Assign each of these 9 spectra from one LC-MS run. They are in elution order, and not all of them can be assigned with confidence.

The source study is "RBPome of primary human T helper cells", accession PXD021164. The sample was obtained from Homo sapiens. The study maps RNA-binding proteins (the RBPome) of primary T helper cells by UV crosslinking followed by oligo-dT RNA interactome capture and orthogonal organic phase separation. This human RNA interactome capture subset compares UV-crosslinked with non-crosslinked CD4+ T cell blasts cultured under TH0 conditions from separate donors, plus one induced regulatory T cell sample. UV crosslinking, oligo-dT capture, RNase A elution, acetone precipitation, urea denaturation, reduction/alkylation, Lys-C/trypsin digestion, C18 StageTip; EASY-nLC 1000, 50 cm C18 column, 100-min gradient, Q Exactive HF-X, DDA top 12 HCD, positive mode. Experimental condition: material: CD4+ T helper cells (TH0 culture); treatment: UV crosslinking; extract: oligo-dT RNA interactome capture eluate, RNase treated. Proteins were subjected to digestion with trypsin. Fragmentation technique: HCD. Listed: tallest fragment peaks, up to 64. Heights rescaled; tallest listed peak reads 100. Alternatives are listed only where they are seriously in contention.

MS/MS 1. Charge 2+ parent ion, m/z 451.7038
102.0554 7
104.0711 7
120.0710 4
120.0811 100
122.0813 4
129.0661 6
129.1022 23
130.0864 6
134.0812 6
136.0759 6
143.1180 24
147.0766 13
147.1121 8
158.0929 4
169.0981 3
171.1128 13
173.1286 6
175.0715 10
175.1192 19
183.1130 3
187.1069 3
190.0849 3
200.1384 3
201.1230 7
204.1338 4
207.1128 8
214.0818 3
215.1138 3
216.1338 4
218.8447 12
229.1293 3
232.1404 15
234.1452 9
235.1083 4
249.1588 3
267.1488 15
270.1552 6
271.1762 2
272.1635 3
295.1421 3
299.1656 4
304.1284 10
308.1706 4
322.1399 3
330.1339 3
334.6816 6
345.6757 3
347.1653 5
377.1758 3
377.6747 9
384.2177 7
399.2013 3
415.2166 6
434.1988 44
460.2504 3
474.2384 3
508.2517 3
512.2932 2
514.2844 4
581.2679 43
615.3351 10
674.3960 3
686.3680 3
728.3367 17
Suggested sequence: SSFFSD(cam)R 70%; something else 30%
Peak identities:
* 120.0811 = imm. F
* 147.0766 = a2
* 158.0929 = y1-NH3
* 175.0715 = b2
* 175.1192 = y1
* 207.1128 = internal SF-CO
* 235.1083 = internal SF
* 267.1488 = internal FF-CO
* 295.1421 = internal FF
* 304.1284 = b3-H2O
* 322.1399 = b3
* 347.1653 = y2
* 434.1988 = y3
* 581.2679 = y4
* 728.3367 = y5

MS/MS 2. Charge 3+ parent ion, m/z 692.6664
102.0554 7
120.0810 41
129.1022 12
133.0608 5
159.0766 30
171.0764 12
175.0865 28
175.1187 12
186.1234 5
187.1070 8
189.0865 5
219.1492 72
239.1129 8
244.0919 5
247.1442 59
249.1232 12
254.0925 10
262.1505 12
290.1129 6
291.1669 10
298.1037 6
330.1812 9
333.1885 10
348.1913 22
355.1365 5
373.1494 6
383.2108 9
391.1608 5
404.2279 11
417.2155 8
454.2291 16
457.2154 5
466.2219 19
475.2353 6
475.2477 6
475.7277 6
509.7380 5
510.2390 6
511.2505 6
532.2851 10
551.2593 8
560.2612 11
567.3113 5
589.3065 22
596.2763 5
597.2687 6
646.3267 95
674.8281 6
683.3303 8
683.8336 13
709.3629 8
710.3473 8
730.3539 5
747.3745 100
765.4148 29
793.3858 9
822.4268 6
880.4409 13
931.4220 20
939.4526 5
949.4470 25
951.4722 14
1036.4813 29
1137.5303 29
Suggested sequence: THSVNGITEE(cam)ADPTIYSGK 75%; something else 25%
Peak identities:
* 102.0554 = imm. E
* 129.1022 = y1-H2O
* 186.1234 = y2-H2O
* 187.1070 = y2-NH3
* 239.1129 = b2
* 291.1669 = y3
* 383.2108 = y7^2+
* 454.2291 = y4
* 560.2612 = y10-H2O^2+
* 567.3113 = y5
* 596.2763 = b6
* 709.3629 = b7
* 765.4148 = y7
* 793.3858 = b8-NH3
* 880.4409 = y8
* 939.4526 = b9
* 951.4722 = y9
* 1137.5303 = y10

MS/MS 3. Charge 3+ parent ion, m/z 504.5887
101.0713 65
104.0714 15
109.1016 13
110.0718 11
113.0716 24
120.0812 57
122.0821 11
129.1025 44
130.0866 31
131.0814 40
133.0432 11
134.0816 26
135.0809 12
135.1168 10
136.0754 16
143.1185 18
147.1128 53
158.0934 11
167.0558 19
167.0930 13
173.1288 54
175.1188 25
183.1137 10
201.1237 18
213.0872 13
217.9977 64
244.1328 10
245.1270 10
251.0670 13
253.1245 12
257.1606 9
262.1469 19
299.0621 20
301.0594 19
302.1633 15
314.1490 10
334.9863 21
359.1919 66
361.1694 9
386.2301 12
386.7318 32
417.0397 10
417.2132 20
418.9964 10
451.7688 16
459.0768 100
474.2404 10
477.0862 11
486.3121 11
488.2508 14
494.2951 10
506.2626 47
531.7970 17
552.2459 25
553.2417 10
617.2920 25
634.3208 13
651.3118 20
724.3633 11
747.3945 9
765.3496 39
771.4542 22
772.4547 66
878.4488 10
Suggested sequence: LEH(cam)DVNIQFPDK 35%; (cam)-LEHDVNIQFPDK 15%; LE(cam)HDVNIQFPDK 10%; LEHD(cam)VNIQFPDK 10%; something else 30%
Peak identities (first sequence):
* 101.0713 = imm. Q
* 110.0718 = imm. H
* 120.0812 = imm. F
* 129.1025 = y1-H2O
* 130.0866 = y1-NH3
* 147.1128 = y1
* 244.1328 = y2-H2O
* 359.1919 = y3
* 488.2508 = y4-H2O
* 506.2626 = y4
* 552.2459 = b4
* 617.2920 = y5-NH3
* 634.3208 = y5
* 651.3118 = b5
* 747.3945 = y6
* 765.3496 = b6
* 878.4488 = b7

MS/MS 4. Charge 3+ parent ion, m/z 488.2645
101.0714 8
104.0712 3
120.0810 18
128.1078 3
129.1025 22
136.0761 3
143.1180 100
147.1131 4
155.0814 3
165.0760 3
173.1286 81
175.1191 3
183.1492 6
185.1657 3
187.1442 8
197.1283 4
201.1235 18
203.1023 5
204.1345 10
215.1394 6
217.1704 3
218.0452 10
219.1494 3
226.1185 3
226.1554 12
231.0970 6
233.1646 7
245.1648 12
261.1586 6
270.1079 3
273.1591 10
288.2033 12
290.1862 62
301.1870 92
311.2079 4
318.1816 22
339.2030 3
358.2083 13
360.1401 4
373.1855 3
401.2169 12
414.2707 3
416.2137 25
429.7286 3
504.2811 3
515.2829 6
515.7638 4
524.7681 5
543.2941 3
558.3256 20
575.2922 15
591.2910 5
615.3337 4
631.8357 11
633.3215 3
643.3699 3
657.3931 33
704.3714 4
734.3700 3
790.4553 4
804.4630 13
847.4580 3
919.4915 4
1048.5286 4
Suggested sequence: TVITEEFKVPD(cam)K 75%; something else 25%
Peak identities:
* 120.0810 = imm. F
* 129.1025 = y1-H2O
* 147.1131 = y1
* 173.1286 = a2
* 201.1235 = b2
* 360.1401 = internal TEE
* 416.2137 = y3
* 504.2811 = internal EFKV
* 515.2829 = y4
* 515.7638 = y8-H2O^2+
* 524.7681 = y8^2+
* 575.2922 = y9^2+
* 631.8357 = y10^2+
* 643.3699 = y5
* 790.4553 = y6
* 919.4915 = y7
* 1048.5286 = y8

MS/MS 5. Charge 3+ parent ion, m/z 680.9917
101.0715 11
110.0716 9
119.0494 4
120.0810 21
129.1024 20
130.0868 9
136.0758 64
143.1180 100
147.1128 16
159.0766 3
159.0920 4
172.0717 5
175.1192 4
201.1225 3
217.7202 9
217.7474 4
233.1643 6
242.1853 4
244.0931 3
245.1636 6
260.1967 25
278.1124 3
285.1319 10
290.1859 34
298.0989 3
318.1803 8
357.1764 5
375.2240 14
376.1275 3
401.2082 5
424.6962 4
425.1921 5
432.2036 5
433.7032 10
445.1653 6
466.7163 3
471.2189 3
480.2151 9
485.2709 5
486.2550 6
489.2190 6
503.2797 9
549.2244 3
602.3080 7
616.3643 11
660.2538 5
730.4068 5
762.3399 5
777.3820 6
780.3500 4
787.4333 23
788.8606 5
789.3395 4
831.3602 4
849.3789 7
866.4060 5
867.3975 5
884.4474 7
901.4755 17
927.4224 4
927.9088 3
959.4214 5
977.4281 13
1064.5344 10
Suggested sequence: (cam)-LFFHC(cam)SQYNGNLQDLK 70%; something else 30%
Peak identities:
* 101.0715 = imm. Q
* 110.0716 = imm. H
* 120.0810 = imm. F
* 129.1024 = y1-H2O
* 130.0868 = y1-NH3
* 136.0758 = imm. Y
* 143.1180 = a1
* 147.1128 = y1
* 172.0717 = internal NG
* 242.1853 = y2-H2O
* 244.0931 = internal QD
* 260.1967 = y2
* 278.1124 = internal YN
* 285.1319 = internal FH
* 290.1859 = a2
* 298.0989 = internal HC(cam)
* 318.1803 = b2
* 357.1764 = internal LQD
* 375.2240 = y3
* 376.1275 = internal C(cam)SQ
* 425.1921 = b6^2+
* 432.2036 = internal FFH
* 445.1653 = internal FHC(cam)
* 471.2189 = internal NLQD
* 480.2151 = b7-H2O^2+
* 485.2709 = y4-H2O
* 486.2550 = y4-NH3
* 489.2190 = b7^2+
* 503.2797 = y4
* 602.3080 = b4
* 616.3643 = y5
* 730.4068 = y6
* 762.3399 = b5
* 780.3500 = y13-NH3^2+
* 787.4333 = y7
* 788.8606 = y13^2+
* 831.3602 = b6-H2O
* 849.3789 = b6
* 884.4474 = y8-NH3
* 901.4755 = y8
* 927.4224 = y15-NH3^2+
* 959.4214 = b7-H2O
* 977.4281 = b7
* 1064.5344 = y9

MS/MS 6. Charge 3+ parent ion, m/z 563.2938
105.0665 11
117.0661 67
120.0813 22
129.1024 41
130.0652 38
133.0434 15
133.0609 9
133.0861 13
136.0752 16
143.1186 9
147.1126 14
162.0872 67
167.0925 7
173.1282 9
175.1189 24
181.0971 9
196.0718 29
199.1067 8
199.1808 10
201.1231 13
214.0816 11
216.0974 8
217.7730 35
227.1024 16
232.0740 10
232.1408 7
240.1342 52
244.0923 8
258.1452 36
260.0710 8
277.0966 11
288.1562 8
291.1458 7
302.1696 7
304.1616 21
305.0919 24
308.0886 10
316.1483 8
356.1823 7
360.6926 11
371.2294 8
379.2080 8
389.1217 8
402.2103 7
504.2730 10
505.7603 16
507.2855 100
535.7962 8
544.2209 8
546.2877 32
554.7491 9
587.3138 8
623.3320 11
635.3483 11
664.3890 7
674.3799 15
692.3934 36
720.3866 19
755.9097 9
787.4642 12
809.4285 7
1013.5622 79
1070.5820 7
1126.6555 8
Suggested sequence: (cam)-SC(cam)GSLLPELKLEER 65%; something else 35%
Peak identities:
* 117.0661 = a1
* 133.0434 = imm. C(cam)
* 175.1189 = y1
* 240.1342 = internal GSL-H2O
* 258.1452 = internal GSL
* 277.0966 = a2
* 304.1616 = y2
* 305.0919 = b2
* 371.2294 = internal ELK
* 507.2855 = y8^2+
* 544.2209 = b5-H2O
* 546.2877 = y4
* 674.3799 = y5
* 692.3934 = y12^2+
* 787.4642 = y6
* 1013.5622 = y8
* 1126.6555 = y9

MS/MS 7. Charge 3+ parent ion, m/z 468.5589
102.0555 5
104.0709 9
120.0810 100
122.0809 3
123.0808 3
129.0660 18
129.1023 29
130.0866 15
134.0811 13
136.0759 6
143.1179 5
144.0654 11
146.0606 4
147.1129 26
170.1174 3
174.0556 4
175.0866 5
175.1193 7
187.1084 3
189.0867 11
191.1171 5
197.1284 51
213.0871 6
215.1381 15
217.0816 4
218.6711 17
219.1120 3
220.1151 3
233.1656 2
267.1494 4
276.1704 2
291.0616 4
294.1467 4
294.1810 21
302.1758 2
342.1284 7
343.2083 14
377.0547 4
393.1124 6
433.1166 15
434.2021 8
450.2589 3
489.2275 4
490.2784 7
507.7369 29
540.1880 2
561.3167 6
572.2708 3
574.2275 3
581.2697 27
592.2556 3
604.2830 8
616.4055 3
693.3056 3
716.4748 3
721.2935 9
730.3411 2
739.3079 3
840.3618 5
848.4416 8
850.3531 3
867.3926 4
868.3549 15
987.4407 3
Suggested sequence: EIFFHYSE(cam)FK 60%; EIFFH(cam)YSEFK 10%; something else 30%
Peak identities (first sequence):
* 102.0555 = a1
* 120.0810 = imm. F
* 129.1023 = y1-H2O
* 130.0866 = y1-NH3
* 136.0759 = imm. Y
* 147.1129 = y1
* 215.1381 = a2
* 276.1704 = y2-H2O
* 294.1810 = y2
* 434.2021 = y6^2+
* 507.7369 = y7^2+
* 572.2708 = y8-H2O^2+
* 574.2275 = internal HYSE(cam)
* 581.2697 = y8^2+
* 730.3411 = y5
* 867.3926 = y6

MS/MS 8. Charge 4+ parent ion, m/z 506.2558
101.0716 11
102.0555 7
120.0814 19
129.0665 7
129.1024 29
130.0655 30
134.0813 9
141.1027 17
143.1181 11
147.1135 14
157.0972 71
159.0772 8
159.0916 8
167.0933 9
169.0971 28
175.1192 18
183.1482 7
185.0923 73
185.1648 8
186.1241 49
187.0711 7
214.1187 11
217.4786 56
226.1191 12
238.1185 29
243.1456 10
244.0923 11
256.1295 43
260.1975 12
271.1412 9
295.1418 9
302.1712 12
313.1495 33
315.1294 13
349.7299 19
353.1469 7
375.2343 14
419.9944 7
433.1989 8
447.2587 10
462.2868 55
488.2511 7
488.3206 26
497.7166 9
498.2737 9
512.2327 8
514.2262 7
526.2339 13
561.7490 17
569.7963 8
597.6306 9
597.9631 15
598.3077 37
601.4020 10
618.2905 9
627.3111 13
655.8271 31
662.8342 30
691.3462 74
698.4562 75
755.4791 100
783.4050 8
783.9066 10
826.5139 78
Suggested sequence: NVQDAIADAEQRGEH(cam)ALK 25%; NVQDAIADAEQRGE(cam)HALK 10%; something else 65%
Peak identities (first sequence):
* 101.0716 = imm. Q
* 102.0555 = imm. E
* 129.1024 = y1-H2O
* 147.1135 = y1
* 186.1241 = a2
* 214.1187 = b2
* 260.1975 = y2
* 498.2737 = y8^2+
* 598.3077 = y10^2+
* 655.8271 = y11^2+
* 691.3462 = y12^2+
* 783.4050 = y14^2+
* 783.9066 = y14^2+ 13C

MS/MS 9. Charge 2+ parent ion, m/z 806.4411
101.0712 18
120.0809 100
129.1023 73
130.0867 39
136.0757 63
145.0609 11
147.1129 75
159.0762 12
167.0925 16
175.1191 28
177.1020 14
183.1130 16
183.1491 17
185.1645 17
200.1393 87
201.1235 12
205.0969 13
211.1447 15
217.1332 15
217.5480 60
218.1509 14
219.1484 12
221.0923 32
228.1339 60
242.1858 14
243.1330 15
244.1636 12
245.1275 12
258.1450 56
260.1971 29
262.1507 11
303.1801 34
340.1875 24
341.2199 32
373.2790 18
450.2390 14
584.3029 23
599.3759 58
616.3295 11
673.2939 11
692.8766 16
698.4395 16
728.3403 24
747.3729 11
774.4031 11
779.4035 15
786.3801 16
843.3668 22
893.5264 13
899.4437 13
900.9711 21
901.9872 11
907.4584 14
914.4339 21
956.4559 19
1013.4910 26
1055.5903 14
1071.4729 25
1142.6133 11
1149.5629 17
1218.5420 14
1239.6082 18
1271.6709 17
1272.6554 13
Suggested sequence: NLLESYH(cam)VPELIK 75%; something else 25%
Peak identities:
* 129.1023 = y1-H2O
* 130.0867 = y1-NH3
* 136.0757 = imm. Y
* 147.1129 = y1
* 200.1393 = a2
* 228.1339 = b2
* 242.1858 = y2-H2O
* 260.1971 = y2
* 340.1875 = internal PEL
* 341.2199 = b3
* 373.2790 = y3
* 599.3759 = y5
* 692.8766 = y11^2+
* 698.4395 = y6
* 914.4339 = b7
* 1013.4910 = b8
* 1055.5903 = y8
* 1142.6133 = y9
* 1239.6082 = b10
* 1271.6709 = y10